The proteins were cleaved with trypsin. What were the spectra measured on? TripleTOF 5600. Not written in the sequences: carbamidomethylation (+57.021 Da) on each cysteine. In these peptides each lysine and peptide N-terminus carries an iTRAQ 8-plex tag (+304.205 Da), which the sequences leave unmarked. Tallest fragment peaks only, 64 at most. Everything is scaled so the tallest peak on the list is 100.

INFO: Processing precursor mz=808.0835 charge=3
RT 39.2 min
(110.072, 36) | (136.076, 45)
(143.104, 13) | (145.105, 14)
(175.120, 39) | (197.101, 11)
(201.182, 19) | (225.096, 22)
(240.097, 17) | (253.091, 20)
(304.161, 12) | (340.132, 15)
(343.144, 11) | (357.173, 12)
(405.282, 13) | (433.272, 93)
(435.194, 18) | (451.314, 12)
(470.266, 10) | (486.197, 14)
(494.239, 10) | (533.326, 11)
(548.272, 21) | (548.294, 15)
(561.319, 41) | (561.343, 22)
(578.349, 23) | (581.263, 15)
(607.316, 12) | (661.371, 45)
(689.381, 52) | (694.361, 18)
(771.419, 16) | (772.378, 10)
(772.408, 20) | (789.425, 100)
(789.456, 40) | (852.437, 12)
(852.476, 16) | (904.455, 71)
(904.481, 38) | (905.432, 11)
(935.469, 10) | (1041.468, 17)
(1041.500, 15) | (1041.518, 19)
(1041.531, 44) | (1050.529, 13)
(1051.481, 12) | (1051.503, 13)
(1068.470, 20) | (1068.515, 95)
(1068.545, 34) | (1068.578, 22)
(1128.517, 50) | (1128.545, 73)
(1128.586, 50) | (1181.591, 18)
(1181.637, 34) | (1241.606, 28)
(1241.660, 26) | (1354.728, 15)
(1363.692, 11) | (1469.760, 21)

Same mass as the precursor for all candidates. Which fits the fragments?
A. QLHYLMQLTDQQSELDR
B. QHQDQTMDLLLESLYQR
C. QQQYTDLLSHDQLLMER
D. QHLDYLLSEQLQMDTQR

C, QQQYTDLLSHDQLLMER.

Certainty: 99%
Interpreted peaks: y6 789.425, b6 1068.515, b1 433.272, y9 1128.545, y7 904.455, b3 689.381, immonium Y 136.076, y5 661.371, b2 561.319, y1 175.120, immonium H 110.072, y10 1241.606, internal SH 225.096, y12 1469.760, internal HD 253.091, y6-NH3 772.408, y8 1041.518, b7 1181.591, y3 435.194, y6-H2O 771.419, y11 1354.728, y4 548.294, a1 405.282, b6-H2O 1050.529, b6-NH3 1051.503, y2 304.161, internal DQL 357.173, b4 852.437, a2 533.326, b9-H2O 1363.692